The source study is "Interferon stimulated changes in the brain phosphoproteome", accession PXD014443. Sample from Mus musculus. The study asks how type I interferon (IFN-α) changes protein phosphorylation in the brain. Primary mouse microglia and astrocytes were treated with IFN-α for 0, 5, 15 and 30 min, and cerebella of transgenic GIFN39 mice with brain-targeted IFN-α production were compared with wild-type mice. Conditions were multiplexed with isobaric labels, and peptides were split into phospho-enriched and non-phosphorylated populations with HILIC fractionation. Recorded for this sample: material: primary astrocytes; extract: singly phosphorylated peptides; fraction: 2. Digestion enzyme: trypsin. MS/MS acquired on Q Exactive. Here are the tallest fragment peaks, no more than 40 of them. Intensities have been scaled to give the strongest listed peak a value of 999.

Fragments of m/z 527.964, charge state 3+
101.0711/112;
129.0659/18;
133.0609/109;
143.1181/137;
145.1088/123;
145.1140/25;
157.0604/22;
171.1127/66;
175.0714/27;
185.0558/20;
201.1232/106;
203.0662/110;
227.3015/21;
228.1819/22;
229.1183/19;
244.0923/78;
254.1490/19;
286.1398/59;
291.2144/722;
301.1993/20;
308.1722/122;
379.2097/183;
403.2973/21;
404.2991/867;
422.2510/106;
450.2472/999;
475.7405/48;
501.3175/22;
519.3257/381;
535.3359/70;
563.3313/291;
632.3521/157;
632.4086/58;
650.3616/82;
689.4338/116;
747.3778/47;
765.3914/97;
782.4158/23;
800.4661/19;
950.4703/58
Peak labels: 291.2144 is y1 +K[+144.1021], 404.2991 is y2 +I, 519.3257 is y3 +D, 632.4086 is y4 +L, 689.4338 is y5 +G, 308.1722 is b1 +[+144.1021]-Y, 379.2097 is b2 +A, 450.2472 is b3 +A, 563.3313 is b4 +L, 650.3616 is b5 +S, 765.3914 is b6 +D, 950.4703 is b8 +QG, 501.3175 is y3-H2O, 800.4661 is y6-NH3, 632.3521 is b5-H2O, 747.3778 is b6-H2O, 422.2510 is a3, 535.3359 is a4, 143.1181 is internal-GL-CO, 171.1127 is internal-GL, 175.0714 is internal-SD-CO, 185.0558 is internal-SD-H2O, 201.1232 is internal-LS, 203.0662 is internal-SD, 229.1183 is internal-LD, 244.0923 is internal-DQ, 286.1398 is internal-GLD, 101.0711 is imm Q, 145.1088 is tag ion
Candidates:
  [+144.1021]-YAALSDQGLDIK[+144.1021] | very strong
Mods: an iTRAQ 4-plex tag on the N-terminus and an iTRAQ 4-plex tag on K12; Chemical formula: C65[13C]6H116N16[15N]2O22; Matched intensity: 94%; Bonds covered: 11 of 11; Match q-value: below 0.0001; From protein: Palladin (Palld, Q9ET54); Residues: 1373-1384; Taxon: Mus musculus; Precursor neutral mass: 1580.870 Da; Stretches of unproven order: none